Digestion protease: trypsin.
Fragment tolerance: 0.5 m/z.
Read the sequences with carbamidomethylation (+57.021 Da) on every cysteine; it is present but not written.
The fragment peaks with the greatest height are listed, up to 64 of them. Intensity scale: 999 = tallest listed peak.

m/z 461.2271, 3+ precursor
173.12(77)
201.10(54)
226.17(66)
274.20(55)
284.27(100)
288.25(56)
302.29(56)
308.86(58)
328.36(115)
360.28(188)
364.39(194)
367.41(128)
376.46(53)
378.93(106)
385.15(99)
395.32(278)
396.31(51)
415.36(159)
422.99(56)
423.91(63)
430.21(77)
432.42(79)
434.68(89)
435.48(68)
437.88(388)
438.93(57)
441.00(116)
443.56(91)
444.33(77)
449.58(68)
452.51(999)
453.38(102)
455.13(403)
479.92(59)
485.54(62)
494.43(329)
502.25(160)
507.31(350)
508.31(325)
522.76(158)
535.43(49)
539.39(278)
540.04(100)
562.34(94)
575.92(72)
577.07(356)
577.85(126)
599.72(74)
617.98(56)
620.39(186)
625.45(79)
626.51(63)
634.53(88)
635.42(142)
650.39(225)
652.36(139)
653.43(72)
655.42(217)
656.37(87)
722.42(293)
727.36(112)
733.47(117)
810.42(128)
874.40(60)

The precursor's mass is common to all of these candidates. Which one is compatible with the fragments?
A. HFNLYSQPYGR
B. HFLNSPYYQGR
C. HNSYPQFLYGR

C = HNSYPQFLYGR. b and y ions that find a matching peak: 5 for A, 6 for B and 14 for C.

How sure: secure, 99%
Assigned peaks: y3 (395.32); y5 (655.42); y5 2+ (328.36); y7 2+ (441.00); y8 2+ (522.76); b4 (502.25); b6 (727.36); b6 2+ (364.39); b7 (874.40); b7 2+ (437.88); b8 2+ (494.43); b9 2+ (575.92); prec-H2O 3+ (455.13); y3 13C (396.31); y5 13C (656.37)